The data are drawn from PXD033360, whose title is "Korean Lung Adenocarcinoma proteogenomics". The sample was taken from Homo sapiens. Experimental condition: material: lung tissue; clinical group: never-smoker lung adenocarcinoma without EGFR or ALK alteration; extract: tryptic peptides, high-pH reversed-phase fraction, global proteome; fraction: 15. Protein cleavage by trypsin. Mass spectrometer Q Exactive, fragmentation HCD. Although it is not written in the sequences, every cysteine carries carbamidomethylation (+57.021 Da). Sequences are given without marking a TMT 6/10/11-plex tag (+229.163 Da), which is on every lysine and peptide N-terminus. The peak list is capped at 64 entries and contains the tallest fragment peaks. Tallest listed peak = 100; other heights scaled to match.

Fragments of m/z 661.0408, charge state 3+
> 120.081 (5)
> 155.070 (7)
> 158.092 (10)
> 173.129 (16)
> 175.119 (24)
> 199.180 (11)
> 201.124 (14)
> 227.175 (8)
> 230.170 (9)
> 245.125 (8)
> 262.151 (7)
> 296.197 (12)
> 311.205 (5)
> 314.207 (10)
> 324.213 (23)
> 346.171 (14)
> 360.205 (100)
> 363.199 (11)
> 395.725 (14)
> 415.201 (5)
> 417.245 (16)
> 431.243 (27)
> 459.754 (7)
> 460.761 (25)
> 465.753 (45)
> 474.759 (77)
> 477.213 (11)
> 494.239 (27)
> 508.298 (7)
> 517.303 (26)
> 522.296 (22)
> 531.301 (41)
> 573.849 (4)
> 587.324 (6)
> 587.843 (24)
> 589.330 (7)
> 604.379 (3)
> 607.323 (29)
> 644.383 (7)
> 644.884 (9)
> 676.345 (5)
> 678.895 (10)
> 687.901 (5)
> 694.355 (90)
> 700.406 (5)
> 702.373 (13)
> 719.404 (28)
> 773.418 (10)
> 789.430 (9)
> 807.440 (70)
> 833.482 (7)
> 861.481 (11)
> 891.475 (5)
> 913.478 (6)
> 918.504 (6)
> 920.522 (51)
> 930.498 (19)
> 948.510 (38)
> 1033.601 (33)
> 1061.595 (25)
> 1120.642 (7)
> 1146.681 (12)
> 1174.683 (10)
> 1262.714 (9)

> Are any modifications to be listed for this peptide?
Negative.

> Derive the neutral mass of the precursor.
The expression (m/z − 1.00728) × 3 evaluates to 1980.101 Da.

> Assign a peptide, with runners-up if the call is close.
{"RFADAASLLLSLMTSR": 0.99}

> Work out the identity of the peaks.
{"Imm-F": 120.081, "y1-NH3": 158.092, "SL-CO internal": 173.129, "y1": 175.119, "LL-CO internal": 199.180, "SL internal": 201.124, "LL internal": 227.175, "tag ion": 230.170, "y2-NH3": 245.125, "y2": 262.151, "SLL-H2O internal": 296.197, "SLL internal": 314.207, "y3-NH3": 346.171, "b4^2": 360.205, "y3": 363.199, "b5^2": 395.725, "b6^2": 431.243, "y8^2": 460.761, "b7-H2O^2": 465.753, "b7^2": 474.759, "y4-NH3": 477.213, "y4": 494.239, "y9-H2O^2": 508.298, "y9^2": 517.303, "b8-H2O^2": 522.296, "b8^2": 531.301, "b9^2": 587.843, "b3": 604.379, "y5": 607.323, "b10^2": 644.383, "b10^2 iso1": 644.884, "y6-H2O": 676.345, "b11-H2O^2": 678.895, "b11^2": 687.901, "y6": 694.355, "b4-NH3": 702.373, "b4": 719.404, "b5-NH3": 773.418, "y7-H2O": 789.430, "y7": 807.440, "a6": 833.482, "b6": 861.481, "y8": 920.522, "b7-H2O": 930.498, "b7": 948.510, "y9": 1033.601, "b8": 1061.595, "y10": 1120.642, "a9": 1146.681, "b9": 1174.683, "y12": 1262.714}